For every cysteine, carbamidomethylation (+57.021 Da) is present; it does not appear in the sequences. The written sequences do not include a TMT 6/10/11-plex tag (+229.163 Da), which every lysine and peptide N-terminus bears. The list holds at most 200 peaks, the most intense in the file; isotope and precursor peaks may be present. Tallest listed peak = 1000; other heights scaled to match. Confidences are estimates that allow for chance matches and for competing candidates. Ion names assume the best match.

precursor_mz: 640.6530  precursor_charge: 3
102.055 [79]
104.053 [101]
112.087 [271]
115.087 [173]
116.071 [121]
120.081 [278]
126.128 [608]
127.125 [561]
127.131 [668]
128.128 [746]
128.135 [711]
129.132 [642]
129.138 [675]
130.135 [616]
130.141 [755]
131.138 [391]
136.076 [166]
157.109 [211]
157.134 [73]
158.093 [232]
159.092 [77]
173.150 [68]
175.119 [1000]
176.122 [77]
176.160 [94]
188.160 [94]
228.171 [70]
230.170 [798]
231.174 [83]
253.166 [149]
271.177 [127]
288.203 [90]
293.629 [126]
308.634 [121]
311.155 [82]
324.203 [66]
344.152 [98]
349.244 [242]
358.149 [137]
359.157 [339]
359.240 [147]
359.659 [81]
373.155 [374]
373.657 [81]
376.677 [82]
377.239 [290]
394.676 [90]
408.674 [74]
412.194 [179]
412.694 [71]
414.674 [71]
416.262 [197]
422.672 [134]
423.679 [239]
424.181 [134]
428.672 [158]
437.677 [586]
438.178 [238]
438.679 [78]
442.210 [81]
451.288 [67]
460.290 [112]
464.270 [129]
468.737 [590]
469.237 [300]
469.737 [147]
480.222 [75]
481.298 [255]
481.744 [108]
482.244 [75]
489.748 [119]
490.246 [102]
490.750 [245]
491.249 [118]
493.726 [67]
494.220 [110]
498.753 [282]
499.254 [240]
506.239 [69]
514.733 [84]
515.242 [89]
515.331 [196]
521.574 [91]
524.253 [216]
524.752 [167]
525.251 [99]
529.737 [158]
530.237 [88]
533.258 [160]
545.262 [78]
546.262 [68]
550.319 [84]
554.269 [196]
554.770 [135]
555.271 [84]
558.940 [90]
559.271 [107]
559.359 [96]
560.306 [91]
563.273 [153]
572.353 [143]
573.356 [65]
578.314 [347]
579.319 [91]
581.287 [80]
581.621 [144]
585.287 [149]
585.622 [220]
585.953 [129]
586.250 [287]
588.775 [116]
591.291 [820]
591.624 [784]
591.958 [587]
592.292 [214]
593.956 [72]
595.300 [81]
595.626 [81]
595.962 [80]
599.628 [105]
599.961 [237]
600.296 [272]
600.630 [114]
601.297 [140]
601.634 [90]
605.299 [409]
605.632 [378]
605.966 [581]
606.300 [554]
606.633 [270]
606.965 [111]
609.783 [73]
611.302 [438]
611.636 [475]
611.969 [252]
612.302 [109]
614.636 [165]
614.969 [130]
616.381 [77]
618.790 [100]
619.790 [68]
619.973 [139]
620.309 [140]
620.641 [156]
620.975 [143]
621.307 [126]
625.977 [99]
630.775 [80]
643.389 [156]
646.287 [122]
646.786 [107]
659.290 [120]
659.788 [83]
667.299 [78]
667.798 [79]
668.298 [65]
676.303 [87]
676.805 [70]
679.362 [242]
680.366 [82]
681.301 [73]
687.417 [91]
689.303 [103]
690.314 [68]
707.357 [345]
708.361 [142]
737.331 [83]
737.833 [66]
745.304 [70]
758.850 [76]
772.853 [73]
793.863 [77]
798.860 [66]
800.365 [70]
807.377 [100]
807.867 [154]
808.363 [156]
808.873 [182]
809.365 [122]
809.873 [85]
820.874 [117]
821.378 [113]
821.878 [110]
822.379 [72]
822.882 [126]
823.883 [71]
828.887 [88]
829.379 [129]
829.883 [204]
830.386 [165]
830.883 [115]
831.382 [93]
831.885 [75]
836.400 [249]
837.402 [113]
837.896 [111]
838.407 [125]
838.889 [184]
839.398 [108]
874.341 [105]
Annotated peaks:
mz,ion
175.119,y1
288.203,y2
359.240,y3
460.290,y4
559.359,y5
515.242,y14 3+
377.239,b1
464.270,b2
578.314,b3
745.304,b4
874.341,b5
157.109,y1-H2O
158.093,y1-NH3
271.177,y2-NH3
560.306,b3-H2O
349.244,a1
550.319,a3
102.055,Imm-E
104.053,Imm-M
112.087,Imm-R-NH3
120.081,Imm-F
230.170,cleaved tag
126.128,reporter ion
127.125,reporter ion
127.131,reporter ion
128.128,reporter ion
128.135,reporter ion
129.132,reporter ion
129.138,reporter ion
130.135,reporter ion
130.141,reporter ion
131.138,reporter ion
176.122,y1 isotope
231.174,cleaved tag isotope
579.319,b3 isotope
Ranked matches:
1. FSNEEIAMATVTALR + a calcium ion in place of two protons (+37.947 Da) (site open) - 0.90
Precursor neutral mass: 1918.937 Da

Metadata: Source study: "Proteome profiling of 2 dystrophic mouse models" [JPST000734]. Sample species: Mus musculus. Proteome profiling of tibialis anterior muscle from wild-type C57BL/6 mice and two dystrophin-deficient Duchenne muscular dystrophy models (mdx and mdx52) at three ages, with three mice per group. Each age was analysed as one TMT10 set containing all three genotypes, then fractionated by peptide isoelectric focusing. The protein sample was treated with trypsin for digestion. Precursors were fragmented using HCD; instrument: Q Exactive.